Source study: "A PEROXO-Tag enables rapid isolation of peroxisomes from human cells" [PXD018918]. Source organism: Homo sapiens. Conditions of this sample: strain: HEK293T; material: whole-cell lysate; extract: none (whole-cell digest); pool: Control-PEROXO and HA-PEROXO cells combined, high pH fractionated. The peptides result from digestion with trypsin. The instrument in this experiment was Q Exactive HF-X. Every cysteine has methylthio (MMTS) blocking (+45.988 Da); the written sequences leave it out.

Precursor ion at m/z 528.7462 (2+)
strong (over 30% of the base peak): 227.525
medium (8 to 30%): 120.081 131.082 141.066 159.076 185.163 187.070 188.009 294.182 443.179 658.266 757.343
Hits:
- GELVTNCFK	secure, 99%
Formula: C45H73N11O14S2
Calculated monoisotopic mass: 1055.4780 Da
Mass error: -0.1 ppm
Intensity explained: 47%
Bond coverage: 5 of 8
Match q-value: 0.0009
Order not fixed by the main ion series: G1-E2, T5-N6, F8-K9
Annotation: 294.182 is y2 +FK | 443.179 is y3 +C | 658.266 is y5 +TN | 757.343 is y6 +V | 187.070 is b2 +GE | 159.076 is a2 | 120.081 is imm(F)